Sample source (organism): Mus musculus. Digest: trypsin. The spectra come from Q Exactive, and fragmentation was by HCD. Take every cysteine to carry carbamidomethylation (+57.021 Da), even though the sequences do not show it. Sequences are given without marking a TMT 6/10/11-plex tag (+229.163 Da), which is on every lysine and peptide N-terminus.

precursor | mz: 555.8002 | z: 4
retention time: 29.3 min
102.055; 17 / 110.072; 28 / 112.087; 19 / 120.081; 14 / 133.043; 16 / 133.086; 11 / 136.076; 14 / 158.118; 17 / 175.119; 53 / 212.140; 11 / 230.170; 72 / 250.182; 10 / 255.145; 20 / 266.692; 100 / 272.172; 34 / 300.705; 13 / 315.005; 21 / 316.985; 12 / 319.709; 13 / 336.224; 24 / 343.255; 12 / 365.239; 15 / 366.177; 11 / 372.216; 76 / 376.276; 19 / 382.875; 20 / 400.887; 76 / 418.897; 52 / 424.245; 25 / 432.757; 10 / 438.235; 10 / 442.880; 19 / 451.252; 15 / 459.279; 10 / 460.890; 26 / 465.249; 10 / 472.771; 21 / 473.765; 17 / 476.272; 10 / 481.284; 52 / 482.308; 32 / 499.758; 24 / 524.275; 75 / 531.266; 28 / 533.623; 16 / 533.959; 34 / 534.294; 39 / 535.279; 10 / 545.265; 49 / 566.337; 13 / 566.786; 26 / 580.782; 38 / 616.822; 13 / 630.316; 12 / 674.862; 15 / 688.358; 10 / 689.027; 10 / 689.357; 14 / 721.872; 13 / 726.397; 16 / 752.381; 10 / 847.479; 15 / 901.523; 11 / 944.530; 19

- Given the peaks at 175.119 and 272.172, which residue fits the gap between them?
  Gap 97.053: proline (P), residue mass 97.053.

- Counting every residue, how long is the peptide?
  17 residues.

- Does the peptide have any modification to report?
  No modifications to list.

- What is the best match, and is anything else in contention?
  LREDEGCAVPPERPLPR - 0.99

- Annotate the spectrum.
  102.055 = immonium E | 112.087 = immonium R-17 | 133.043 = immonium C(cam) | 175.119 = y1 | 230.170 = cleaved tag | 250.182 = b2^2 | 255.145 = y2-17 | 272.172 = y2 | 319.709 = y5^2 | 343.255 = b1 | 372.216 = b4^2 | 424.245 = y7-17^2 | 432.757 = y7^2 | 465.249 = b6^2 | 472.771 = y8-17^2 | 481.284 = y8^2 | 482.308 = y4 | 545.265 = b7^2 | 566.337 = y10^2 | 580.782 = b8^2 | 630.316 = b9^2 | 674.862 = y12^2 | 726.397 = b4-17 | 847.479 = y7-17 | 944.530 = y8-17

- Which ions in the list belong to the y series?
  y1, y2, y4, y5, y7, y8, y10 and y12.

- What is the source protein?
  Potassium voltage-gated channel subfamily A member 7 (Kcna7, Q17ST2), residues 138 to 154.